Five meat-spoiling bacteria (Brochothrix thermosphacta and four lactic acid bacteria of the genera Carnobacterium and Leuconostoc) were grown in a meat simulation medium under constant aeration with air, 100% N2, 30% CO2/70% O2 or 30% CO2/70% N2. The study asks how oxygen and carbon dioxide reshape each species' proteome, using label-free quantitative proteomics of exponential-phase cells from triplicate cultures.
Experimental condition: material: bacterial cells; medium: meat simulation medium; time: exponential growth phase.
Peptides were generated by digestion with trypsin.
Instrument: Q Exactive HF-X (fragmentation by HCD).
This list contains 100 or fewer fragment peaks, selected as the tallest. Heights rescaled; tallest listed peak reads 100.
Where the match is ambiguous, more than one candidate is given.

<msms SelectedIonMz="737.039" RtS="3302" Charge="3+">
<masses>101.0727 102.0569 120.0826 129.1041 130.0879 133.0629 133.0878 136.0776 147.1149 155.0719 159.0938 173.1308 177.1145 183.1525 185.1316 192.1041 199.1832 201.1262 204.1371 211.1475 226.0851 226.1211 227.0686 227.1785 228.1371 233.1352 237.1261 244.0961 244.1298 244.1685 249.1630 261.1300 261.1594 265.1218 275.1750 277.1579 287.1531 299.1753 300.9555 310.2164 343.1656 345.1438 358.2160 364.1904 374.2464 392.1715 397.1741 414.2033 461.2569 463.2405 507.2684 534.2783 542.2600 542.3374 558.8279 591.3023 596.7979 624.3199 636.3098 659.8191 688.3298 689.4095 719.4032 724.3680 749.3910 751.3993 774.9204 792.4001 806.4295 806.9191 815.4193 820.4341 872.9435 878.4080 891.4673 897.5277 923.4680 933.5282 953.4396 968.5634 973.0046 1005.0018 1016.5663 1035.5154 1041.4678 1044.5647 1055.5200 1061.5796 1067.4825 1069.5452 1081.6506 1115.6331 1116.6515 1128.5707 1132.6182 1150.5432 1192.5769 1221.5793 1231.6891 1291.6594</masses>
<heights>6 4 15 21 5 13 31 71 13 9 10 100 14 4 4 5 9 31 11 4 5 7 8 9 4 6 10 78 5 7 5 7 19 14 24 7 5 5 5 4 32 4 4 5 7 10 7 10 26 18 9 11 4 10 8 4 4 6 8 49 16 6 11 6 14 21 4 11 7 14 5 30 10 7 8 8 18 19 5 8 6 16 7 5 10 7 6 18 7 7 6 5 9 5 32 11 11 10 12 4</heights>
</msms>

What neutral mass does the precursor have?
2208.095 Da, found by subtracting 1.00728 from the m/z and multiplying the difference by 3.

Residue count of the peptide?
Peptide length = 18 residues.

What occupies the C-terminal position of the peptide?
K, lysine.

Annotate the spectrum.
- 101.0727: Imm-Q
- 102.0569: Imm-E
- 129.1041: y1-H2O+
- 130.0879: y1-NH3+
- 136.0776: Imm-Y
- 147.1149: y1+
- 173.1308: a2+
- 201.1262: b2+
- 244.1298: y2-NH3+
- 261.1594: y2+
- 310.2164: int(PIV)
- 345.1438: int(TDQ)
- 364.1904: b3+
- 374.2464: y3+
- 596.7979: y9++
- 719.4032: y12-CH4SO++
- 751.3993: y12++
- 806.4295: y13-H2O++
- 806.9191: y13-NH3++
- 872.9435: y14++
- 891.4673: y15-CH4SO++
- 923.4680: y15++
- 973.0046: y16-CH4SO++
- 1005.0018: y16++
- 1055.5200: y8+
- 1192.5769: y9+
- 1291.6594: y10+

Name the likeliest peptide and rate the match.
SLYTDQPIVHEYLM[+15.9949]ELNK
Match confidence: fairly confident

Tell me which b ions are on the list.
b2 and b3.

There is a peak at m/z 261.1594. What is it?
The signal at m/z 261.1594 corresponds to y2+, namely the last 2 residues (NK), charge 1+.